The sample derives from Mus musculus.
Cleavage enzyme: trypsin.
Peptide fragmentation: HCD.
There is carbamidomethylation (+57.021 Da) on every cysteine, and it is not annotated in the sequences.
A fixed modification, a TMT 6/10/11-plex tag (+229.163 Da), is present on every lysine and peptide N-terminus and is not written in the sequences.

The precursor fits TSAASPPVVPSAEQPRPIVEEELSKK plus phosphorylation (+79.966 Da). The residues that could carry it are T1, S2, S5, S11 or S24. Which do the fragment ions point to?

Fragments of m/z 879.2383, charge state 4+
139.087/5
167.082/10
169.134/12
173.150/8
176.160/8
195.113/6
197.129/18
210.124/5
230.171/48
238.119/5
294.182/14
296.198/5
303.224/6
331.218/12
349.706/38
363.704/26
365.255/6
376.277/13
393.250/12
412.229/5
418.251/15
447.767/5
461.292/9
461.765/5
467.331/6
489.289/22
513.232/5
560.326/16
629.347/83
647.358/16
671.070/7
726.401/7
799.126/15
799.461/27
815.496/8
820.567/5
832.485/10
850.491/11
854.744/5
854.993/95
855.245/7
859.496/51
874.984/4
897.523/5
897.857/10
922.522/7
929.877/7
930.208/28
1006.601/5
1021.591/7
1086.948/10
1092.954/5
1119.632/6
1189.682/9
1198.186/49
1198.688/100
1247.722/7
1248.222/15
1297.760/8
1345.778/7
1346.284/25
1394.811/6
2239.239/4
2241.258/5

S5 fits b2 at 418.251, b3 at 489.289 and b4 at 560.326; the alternative, S2, fails to. The site that agrees with b2 at 418.251, b3 at 489.289 and b4 at 560.326 is S5 and not T1. Fits S5, not S11: y17^3+ at 799.126, y21^3+ at 929.877 and y17^2+ at 1198.186. The modification is assigned to S5: TSAAS[+79.9663]PPVVPSAEQPRPIVEEELSKK.

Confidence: 99%
Ions assigned: 376.277: y1 +K, 820.567: y3 +SK, 467.331: y4^2+ +L, 815.496: y10^2+, 671.070: y13^3+ +QPR, 1198.186: y17^2+, 799.126: y17^3+, 1247.722: y18^2+ +V, 1345.778: y20^2+ +PV, 897.523: y20^3+, 929.877: y21^3+ +P, 331.218: b1 +T, 418.251: b2 +S, 489.289: b3 +A, 560.326: b4 +A, 1189.682: y17-NH3^2+, 629.347: b5-H3PO4, 726.401: b6-H3PO4, 922.522: b8-H3PO4, 1021.591: b9-H3PO4, 303.224: a1, 461.292: a3, 854.744: p-H3PO4^4+, 874.984: p-NH3^4+, 294.182: int PPV, 296.198: int PVV, 393.250: int PPVV, 513.232: int PSAEQ, 230.171: intact tag, 799.461: y17^3+ M+1, 897.857: y20^3+ M+1, 1198.688: y17^2+ M+1, 1248.222: y18^2+ M+1